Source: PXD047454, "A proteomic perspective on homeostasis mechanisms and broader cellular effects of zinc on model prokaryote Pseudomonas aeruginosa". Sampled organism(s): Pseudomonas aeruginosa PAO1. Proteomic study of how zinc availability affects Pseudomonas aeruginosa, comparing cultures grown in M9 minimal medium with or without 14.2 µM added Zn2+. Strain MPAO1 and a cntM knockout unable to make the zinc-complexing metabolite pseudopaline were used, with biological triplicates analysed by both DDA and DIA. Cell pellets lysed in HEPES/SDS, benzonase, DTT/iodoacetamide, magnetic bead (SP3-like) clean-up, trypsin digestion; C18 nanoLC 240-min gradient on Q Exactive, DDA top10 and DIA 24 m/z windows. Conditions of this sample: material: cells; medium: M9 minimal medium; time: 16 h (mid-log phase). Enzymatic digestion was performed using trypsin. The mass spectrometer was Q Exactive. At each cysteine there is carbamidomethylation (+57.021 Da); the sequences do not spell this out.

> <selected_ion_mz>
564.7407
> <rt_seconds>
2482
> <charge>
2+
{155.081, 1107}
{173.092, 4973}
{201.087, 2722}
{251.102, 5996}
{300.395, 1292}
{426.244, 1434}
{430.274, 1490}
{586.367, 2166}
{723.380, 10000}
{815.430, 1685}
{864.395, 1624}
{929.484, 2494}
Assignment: AEGDM(+15.99)M(+15.99)LAMK [20%]; or AEGDM(+15.99)MLAM(+15.99)K [20%]; or AEGDMM(+15.99)LAM(+15.99)K [20%]
Measured neutral mass: 1127.467 Da
Labelled peaks (first sequence): a2 = 173.092, b2 = 201.087, y8-CH4SO = 864.395